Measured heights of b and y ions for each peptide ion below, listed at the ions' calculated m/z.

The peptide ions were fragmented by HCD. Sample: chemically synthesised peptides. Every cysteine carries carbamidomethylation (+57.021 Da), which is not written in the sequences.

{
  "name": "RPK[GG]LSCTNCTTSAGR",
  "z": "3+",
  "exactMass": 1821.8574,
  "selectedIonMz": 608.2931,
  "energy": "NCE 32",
  "x": [175.119, 232.140, 254.161, 303.178, 348.711, 390.210, 491.257, 496.299, 536.272, 592.305, 609.383, 696.415, 752.336, 856.446, 866.378, 967.426, 1071.536],
  "I": [120, 120, 190, 120, 100, 390, 999, 100, 100, 809, 120, 280, 799, 170, 340, 140, 230],
  "label": ["y1", "y2", "b2", "y3", "b5++", "y4", "y5", "b3", "b8++", "y6", "b4", "b5", "y7", "b6", "y8", "y9", "b8"]
}

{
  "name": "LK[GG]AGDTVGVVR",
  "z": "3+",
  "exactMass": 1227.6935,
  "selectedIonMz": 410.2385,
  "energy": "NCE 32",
  "x": [175.119, 274.187, 356.229, 373.256, 427.266, 430.277, 437.243, 484.288, 529.346, 599.315, 700.362, 873.479],
  "I": [120, 100, 50, 60, 30, 999, 10, 10, 80, 50, 150, 10],
  "label": ["y1", "y2", "b2", "y3", "b3", "y4", "y9++", "b4", "y5", "b5", "b6", "y9"]
}

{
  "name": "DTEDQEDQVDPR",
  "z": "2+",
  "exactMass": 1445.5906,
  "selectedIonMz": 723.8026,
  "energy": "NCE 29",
  "x": [175.119, 217.082, 272.172, 346.124, 387.199, 461.151, 486.267, 589.210, 614.326, 718.253, 729.353, 858.395, 986.454, 1101.481, 1230.523],
  "I": [40, 80, 999, 30, 60, 40, 20, 20, 60, 30, 110, 100, 50, 80, 30],
  "label": ["y1", "b2", "y2", "b3", "y3", "b4", "y4", "b5", "y5", "b6", "y6", "y7", "y8", "y9", "y10"]
}

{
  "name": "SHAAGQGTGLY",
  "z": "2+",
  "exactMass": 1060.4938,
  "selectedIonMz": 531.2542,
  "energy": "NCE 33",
  "x": [182.081, 225.098, 276.630, 295.165, 296.135, 305.141, 352.187, 355.664, 367.172, 384.175, 424.194, 552.253, 609.274, 638.314, 695.336, 710.322, 767.343, 880.427],
  "I": [789, 200, 20, 140, 220, 30, 20, 40, 150, 70, 100, 240, 140, 20, 10, 120, 999, 240],
  "label": ["y1", "b2", "b6++", "y2", "b3", "b7++", "y3", "b8++", "b4", "b9++", "b5", "b6", "b7", "y6", "y7", "b8", "b9", "b10"]
}